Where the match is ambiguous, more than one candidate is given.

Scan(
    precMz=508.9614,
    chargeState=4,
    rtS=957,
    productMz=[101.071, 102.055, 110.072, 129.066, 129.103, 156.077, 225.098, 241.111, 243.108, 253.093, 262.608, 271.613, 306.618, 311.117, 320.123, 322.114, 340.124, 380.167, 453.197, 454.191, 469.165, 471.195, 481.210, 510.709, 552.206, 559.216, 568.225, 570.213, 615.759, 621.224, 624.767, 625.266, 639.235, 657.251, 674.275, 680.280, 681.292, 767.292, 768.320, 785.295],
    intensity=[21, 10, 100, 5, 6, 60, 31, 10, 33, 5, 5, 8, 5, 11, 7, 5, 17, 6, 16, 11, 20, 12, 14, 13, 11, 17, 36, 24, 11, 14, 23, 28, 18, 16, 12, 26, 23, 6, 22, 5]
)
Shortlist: {"DSHETSQLDDHSAETHSH": "high"}
Theoretical neutral mass: 2031.8155 Da; Share of listed intensity explained: 88%; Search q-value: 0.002; Neutral mass: 2031.816 Da; Termini: one end was not made by the enzyme; Residues the ladder does not order: D1-H3, A13-E14
Fragment matches:
- 101.071: immonium Q
- 102.055: immonium E
- 110.072: immonium H
- 156.077: y1
- 225.098: y2-H2O
- 241.111: y4 2+
- 243.108: y2
- 253.093: internal DH
- 320.123: b6-H2O 2+
- 322.114: b3-H2O
- 340.124: b3
- 380.167: y3
- 453.197: y8 2+
- 469.165: b4
- 481.210: y4
- 510.709: y9 2+
- 552.206: b5-H2O
- 559.216: y10-H2O 2+
- 568.225: y10 2+
- 570.213: b5
- 615.759: y11-H2O 2+
- 624.767: y11 2+
- 625.266: y11 2+ isotope
- 639.235: b6-H2O
- 657.251: b6
- 680.280: y12-NH3 2+
- 681.292: y6
- 767.292: b7-H2O
- 768.320: y7
- 785.295: b7

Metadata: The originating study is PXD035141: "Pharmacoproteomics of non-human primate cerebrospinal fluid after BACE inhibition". Sample source (organism): Macaca mulatta. Sample details: material: cerebrospinal fluid. Protein cleavage by trypsin. The instrument in this experiment was Q Exactive; ions were fragmented by HCD.